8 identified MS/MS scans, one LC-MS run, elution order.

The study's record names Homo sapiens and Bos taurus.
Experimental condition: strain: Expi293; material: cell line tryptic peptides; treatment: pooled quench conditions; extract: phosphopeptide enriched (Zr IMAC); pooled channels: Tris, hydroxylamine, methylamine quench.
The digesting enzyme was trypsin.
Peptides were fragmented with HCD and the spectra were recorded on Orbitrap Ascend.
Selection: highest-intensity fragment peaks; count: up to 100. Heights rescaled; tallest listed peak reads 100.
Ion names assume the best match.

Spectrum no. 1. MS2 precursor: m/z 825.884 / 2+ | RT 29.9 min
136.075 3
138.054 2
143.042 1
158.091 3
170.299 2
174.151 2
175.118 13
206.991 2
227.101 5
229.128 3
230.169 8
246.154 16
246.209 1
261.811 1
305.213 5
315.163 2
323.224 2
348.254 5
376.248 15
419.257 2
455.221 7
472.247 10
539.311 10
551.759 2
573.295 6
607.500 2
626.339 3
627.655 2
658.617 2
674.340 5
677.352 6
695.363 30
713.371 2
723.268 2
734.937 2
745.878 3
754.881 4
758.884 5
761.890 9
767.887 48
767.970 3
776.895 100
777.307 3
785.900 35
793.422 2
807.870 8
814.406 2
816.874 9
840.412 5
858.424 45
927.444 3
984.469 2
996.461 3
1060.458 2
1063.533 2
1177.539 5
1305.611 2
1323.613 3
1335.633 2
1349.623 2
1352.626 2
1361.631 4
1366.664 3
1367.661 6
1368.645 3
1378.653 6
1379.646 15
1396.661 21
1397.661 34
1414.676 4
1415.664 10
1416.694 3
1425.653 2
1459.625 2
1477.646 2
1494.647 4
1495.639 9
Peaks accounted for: 175.118 [y1+ +R]; 246.154 [y2+ +A]; 472.247 [y4+ +PE]; 573.295 [y5+ +T]; 674.340 [y6+ +T]; 858.424 [y8+ +PS]; 376.248 [b1+ +(+304.21)-A]; 539.311 [b2+ +Y]; 626.339 [b3+ +S]; 158.091 [y1-NH3+]; 229.128 [y2-NH3+]; 455.221 [y4-NH3+]; 840.412 [y8-H2O+]; 927.444 [y9-H3PO4+]; 1177.539 [y11-H3PO4+]; 695.363 [b4-H3PO4+]; 1060.458 [b7-H2O+]; 348.254 [a1+]; 776.895 [prec-H3PO4++]; 816.874 [prec-H2O++]; 227.101 [int. PE]; 136.075 [Y immonium]; 305.213 [whole tag]
Candidates:
1. (+304.21)-AYSS(+79.97)PSTTPEAR (98%)
Formula: C61[13C]7H109N16[15N]2O27P

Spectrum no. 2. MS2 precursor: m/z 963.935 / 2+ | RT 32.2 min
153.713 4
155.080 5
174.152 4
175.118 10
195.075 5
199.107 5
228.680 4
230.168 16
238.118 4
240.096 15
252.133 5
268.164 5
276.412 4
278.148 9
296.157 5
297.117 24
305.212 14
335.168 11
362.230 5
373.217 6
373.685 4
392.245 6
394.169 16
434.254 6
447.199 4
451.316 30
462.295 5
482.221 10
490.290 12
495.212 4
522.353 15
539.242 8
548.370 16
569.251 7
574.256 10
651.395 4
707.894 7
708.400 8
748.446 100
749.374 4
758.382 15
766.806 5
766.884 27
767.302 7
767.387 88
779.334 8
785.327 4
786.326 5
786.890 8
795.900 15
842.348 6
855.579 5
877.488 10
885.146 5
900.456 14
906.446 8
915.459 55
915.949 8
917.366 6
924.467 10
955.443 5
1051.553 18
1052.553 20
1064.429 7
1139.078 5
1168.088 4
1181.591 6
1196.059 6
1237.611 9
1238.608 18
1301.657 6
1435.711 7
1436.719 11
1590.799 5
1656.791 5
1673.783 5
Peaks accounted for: 451.316 [y1+ +K(+304.21)]; 522.353 [y2+ +A]; 651.395 [y3+ +E]; 748.446 [y4+ +P]; 877.488 [y5+ +E]; 1051.553 [y7+ +SS]; 1237.611 [y9+ +GE]; 1435.711 [y11+ +PT]; 766.884 [y12++ +P]; 240.096 [b2-H3PO4+]; 297.117 [b3-H3PO4+]; 394.169 [b4-H3PO4+]; 252.133 [int. GPP]; 278.148 [int. PPT-H2O]; 296.157 [int. PPT]; 482.221 [int. PPTGE]; 569.251 [int. PPTGES]; 305.212 [whole tag]; 1052.553 [y7+ M+1]; 1436.719 [y11+ M+1]
Candidates:
1. (+42.01)-S(+79.97)QGPPTGESSEPEAK(+304.21) (99%)
Formula: C71[13C]7H125N18[15N]2O34P

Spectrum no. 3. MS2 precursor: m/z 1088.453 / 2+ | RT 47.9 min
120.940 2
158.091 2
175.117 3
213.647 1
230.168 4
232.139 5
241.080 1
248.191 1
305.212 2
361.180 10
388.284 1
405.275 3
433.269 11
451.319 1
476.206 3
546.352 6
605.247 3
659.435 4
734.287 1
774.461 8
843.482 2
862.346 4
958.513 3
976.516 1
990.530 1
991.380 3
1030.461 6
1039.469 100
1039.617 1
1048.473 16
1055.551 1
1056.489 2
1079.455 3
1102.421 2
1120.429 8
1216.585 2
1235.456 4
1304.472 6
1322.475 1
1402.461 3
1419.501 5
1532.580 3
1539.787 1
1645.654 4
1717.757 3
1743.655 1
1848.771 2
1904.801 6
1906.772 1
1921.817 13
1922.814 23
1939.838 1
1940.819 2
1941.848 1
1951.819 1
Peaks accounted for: 175.117 [y1+ +R]; 232.139 [y2+ +G]; 361.180 [y3+ +E]; 476.206 [y4+ +D]; 605.247 [y5+ +E]; 734.287 [y6+ +E]; 862.346 [y7+ +Q]; 991.380 [y8+ +E]; 1120.429 [y9+ +E]; 1235.456 [y10+ +D]; 1402.461 [y11+ +S(+79.97)]; 1743.655 [y14+ +LLD]; 433.269 [b1+ +(+304.21)-Q]; 546.352 [b2+ +L]; 659.435 [b3+ +L]; 774.461 [b4+ +D]; 1056.489 [b6+ +S(+79.97)D]; 158.091 [y1-NH3+]; 1102.421 [y9-H2O+]; 1304.472 [y11-H3PO4+]; 1419.501 [y12-H3PO4+]; 1532.580 [y13-H3PO4+]; 1645.654 [y14-H3PO4+]; 843.482 [b5-H3PO4+]; 958.513 [b6-H3PO4+]; 1216.585 [b8-H3PO4+]; 1717.757 [b12-H3PO4+]; 405.275 [a1+]; 1039.469 [prec-H3PO4++]; 1079.455 [prec-H2O++]; 305.212 [whole tag]
Candidates:
1. (+304.21)-QLLDS(+79.97)DEEQEEDEGR (99%)
Formula: C78[13C]7H136N21[15N]2O41P
Protein: Protein timeless homolog (TIMELESS, Q9UNS1)

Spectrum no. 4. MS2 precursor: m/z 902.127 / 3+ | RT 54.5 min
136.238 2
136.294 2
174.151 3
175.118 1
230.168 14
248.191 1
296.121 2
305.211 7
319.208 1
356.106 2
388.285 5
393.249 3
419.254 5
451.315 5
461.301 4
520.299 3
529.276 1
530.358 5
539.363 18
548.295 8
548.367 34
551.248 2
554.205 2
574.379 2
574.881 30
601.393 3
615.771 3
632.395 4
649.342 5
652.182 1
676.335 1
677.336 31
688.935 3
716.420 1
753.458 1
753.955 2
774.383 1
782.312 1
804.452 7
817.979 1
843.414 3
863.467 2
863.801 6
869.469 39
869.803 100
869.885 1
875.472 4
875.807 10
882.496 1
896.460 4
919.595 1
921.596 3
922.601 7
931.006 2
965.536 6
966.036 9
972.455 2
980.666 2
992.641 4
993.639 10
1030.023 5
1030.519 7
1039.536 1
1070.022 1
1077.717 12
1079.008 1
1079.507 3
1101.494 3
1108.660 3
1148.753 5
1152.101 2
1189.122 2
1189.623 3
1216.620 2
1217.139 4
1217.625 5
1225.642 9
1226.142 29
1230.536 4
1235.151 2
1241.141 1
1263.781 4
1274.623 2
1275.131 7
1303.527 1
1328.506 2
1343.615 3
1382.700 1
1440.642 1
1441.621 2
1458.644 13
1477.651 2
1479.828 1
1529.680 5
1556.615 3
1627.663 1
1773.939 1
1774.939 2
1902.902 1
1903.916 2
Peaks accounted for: 451.315 [y1+ +K(+304.21)]; 548.367 [y2+ +P]; 980.666 [y3+ +K(+304.21)]; 1077.717 [y4+ +P]; 539.363 [y4++]; 1148.753 [y5+ +A]; 574.881 [y5++]; 1263.781 [y6+ +D]; 632.395 [y6++]; 688.935 [y7++ +I]; 753.458 [y8++ +E]; 817.979 [y9++ +E]; 882.496 [y10++ +E]; 419.254 [b1+ +(+304.21)-N]; 548.295 [b2+ +E]; 677.336 [b3+ +E]; 774.383 [b4+ +P]; 1328.506 [b8+]; 1556.615 [b10+ +ID]; 1627.663 [b11+ +A]; 1079.008 [b13++ +PK(+304.21)]; 530.358 [y2-H2O+]; 965.536 [y12-H3PO4++]; 843.414 [b5-H3PO4+]; 972.455 [b6-H3PO4+]; 1101.494 [b7-H3PO4+]; 1230.536 [b8-H3PO4+]; 1343.615 [b9-H3PO4+]; 1458.644 [b10-H3PO4+]; 1529.680 [b11-H3PO4+]; 1030.023 [b13-H3PO4++]; 520.299 [a2+]; 649.342 [a3+]; 869.469 [prec-H3PO4+++]; 601.393 [int. APK(+304.21)]; 652.182 [int. PS(+79.97)EEE]; 716.420 [int. DAPK(+304.21)]; 305.211 [whole tag]; 869.803 [prec-H3PO4+++ M+1]; 966.036 [y12-H3PO4++ M+1]; 1030.519 [b13-H3PO4++ M+1]; 1079.507 [b13++ M+1]
Candidates:
1. (+304.21)-NEEPS(+79.97)EEEIDAPK(+304.21)PK(+304.21) (99%)
Formula: C96[13C]21H190N21[15N]6O42P
Protein: Nucleolar RNA helicase 2 (DDX21, Q9NR30)

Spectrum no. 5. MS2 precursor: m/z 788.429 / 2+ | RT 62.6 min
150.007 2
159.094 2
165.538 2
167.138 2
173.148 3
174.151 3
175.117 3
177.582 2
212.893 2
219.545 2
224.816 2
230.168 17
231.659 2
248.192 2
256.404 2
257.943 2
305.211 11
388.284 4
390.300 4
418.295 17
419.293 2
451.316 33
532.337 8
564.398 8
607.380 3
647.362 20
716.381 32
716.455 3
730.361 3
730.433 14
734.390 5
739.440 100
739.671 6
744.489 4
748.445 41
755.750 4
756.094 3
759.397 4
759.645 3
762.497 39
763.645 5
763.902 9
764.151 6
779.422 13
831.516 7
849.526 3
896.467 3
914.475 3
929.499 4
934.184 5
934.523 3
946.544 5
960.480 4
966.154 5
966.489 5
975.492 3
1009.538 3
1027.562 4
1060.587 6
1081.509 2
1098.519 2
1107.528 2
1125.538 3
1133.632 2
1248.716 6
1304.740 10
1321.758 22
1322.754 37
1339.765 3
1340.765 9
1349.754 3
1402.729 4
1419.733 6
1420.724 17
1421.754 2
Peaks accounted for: 451.316 [y1+ +K(+304.21)]; 564.398 [y2+ +L]; 762.497 [y4+ +PT]; 929.499 [y5+ +S(+79.97)]; 418.295 [b1+ +(+304.21)-L]; 532.337 [b2+ +N]; 647.362 [b3+ +D]; 1125.538 [b7+]; 744.489 [y4-H2O+]; 831.516 [y5-H3PO4+]; 946.544 [y6-H3PO4+]; 1060.587 [y7-H3PO4+]; 716.381 [b4-H3PO4+]; 914.475 [b6-H3PO4+]; 1027.562 [b7-H3PO4+]; 1107.528 [b7-H2O+]; 390.300 [a1+]; 739.440 [prec-H3PO4++]; 779.422 [prec-H2O++]; 305.211 [whole tag]
Candidates:
1. (+304.21)-LNDS(+79.97)PTLK(+304.21) (99%)
Formula: C54[13C]14H117N12[15N]4O23P
Protein: Histone-lysine N-methyltransferase SETD2 (SETD2, Q9BYW2)

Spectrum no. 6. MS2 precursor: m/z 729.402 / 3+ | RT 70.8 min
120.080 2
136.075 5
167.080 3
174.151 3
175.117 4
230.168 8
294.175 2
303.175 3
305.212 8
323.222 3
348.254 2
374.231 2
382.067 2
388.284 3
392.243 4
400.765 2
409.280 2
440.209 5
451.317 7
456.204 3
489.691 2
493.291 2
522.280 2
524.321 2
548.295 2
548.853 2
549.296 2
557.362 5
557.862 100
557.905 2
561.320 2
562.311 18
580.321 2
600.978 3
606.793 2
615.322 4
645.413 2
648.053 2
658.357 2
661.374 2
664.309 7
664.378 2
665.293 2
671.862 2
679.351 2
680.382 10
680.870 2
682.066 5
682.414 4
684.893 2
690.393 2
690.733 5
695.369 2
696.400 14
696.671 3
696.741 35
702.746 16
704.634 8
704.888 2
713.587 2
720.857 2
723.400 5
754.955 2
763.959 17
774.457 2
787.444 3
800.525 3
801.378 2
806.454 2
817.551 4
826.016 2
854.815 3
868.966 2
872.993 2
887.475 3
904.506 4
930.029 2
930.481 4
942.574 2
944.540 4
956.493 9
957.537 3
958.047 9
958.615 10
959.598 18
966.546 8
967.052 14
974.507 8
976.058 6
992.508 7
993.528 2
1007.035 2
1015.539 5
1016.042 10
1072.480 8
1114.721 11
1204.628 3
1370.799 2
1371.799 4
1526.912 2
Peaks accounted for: 451.317 [y1+ +K(+304.21)]; 817.551 [y4+ +PIR]; 409.280 [y4++]; 1114.721 [y7+ +PSI]; 557.862 [y7++]; 1526.912 [y11+]; 763.959 [y11++]; 392.243 [b1+ +(+304.21)-S]; 493.291 [b2+ +T]; 1072.480 [b7+]; 800.525 [y4-NH3+]; 400.765 [y4-NH3++]; 548.853 [y7-H2O++]; 754.955 [y11-H2O++]; 562.311 [b3-H3PO4+]; 974.507 [b7-H3PO4+]; 696.741 [prec-H3PO4+++]; 723.400 [prec-H2O+++]; 305.212 [whole tag]
Candidates:
1. (+304.21)-STS(+79.97)PVTDPSIPIRK(+304.21) (85%)
Formula: C81[13C]14H163N20[15N]4O31P
Protein: ETS-related transcription factor Elf-4 (ELF4, Q99607)

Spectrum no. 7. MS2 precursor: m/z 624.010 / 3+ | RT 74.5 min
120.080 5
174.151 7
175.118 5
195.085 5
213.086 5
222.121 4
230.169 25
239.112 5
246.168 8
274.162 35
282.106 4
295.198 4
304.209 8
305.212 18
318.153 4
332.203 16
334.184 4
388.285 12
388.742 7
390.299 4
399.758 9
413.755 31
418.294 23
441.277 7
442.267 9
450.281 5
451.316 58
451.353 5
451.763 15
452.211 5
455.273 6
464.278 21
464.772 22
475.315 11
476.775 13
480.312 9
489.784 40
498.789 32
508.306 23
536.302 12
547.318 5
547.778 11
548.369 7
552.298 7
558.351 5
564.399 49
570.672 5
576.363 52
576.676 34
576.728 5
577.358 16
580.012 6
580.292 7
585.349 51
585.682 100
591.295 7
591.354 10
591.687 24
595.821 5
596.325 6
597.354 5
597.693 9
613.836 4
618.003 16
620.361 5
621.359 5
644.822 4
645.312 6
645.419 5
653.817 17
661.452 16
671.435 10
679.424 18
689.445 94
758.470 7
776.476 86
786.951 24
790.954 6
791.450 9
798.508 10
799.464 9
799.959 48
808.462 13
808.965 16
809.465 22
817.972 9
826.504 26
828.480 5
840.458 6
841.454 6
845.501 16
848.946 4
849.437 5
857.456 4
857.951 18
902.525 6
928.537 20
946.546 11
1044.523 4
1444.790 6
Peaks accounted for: 451.316 [y1+ +K(+304.21)]; 564.399 [y2+ +L]; 679.424 [y3+ +D]; 776.476 [y4+ +P]; 388.742 [y4++]; 1044.523 [y6+ +TS(+79.97)]; 591.295 [y7++ +H]; 418.294 [b1+ +(+304.21)-I]; 475.315 [b2+ +G]; 576.363 [b3+ +T]; 689.445 [b4+ +L]; 826.504 [b5+ +H]; 413.755 [b5++]; 464.278 [b6++ +T]; 547.778 [b7++ +S(+79.97)]; 653.817 [b9++ +PD]; 758.470 [y4-H2O+]; 845.501 [y5-H3PO4+]; 946.546 [y6-H3PO4+]; 558.351 [b3-H2O+]; 671.435 [b4-H2O+]; 455.273 [b6-H2O++]; 498.789 [b7-H3PO4++]; 547.318 [b8-H3PO4++]; 390.299 [a1+]; 548.369 [a3+]; 661.452 [a4+]; 798.508 [a5+]; 591.354 [prec-H3PO4+++]; 618.003 [prec-H2O+++]; 213.086 [int. PD]; 239.112 [int. HT]; 305.212 [whole tag]
Candidates:
1. (+304.21)-IGTLHTS(+79.97)PDLK(+304.21) (98%)
Formula: C68[13C]14H139N16[15N]4O26P

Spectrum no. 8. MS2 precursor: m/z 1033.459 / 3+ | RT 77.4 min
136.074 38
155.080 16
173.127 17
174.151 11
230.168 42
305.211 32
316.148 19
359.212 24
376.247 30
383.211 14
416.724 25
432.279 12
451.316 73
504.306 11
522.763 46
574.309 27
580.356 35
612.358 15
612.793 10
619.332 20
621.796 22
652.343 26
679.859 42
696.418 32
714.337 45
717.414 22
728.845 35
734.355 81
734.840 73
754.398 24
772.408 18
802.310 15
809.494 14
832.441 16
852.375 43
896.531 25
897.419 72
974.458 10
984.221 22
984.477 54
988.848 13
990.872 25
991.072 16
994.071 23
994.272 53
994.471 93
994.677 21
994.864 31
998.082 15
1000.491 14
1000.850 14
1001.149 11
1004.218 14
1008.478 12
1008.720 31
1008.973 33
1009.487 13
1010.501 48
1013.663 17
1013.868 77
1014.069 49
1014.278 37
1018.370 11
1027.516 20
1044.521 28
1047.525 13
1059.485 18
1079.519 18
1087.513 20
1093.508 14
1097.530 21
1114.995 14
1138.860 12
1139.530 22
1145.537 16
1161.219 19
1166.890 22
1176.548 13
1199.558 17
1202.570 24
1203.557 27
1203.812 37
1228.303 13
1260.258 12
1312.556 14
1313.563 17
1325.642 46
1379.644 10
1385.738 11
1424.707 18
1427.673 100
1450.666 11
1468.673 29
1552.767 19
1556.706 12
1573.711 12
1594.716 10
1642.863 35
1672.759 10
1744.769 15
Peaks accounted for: 383.211 [y3+ +HAR]; 1145.537 [y10+]; 1202.570 [y11+ +G]; 1427.673 [y14+ +PGA]; 714.337 [y14++]; 1556.706 [y15+ +E]; 1744.769 [y17+ +GM]; 1114.995 [y22++]; 376.247 [b1+ +(+304.21)-A]; 574.309 [b3-H3PO4+]; 772.408 [b5-H3PO4+]; 852.375 [b5-H2O+]; 1573.711 [b13-H3PO4+]; 305.211 [whole tag]
Candidates:
1. (+304.21)-AES(+79.97)PTPGMAQGMEPGAGQEGAMFVHAR (90%)
Formula: C121[13C]7H202N35[15N]2O44PS3
Protein: Vacuolar fusion protein MON1 homolog A (MON1A, Q86VX9)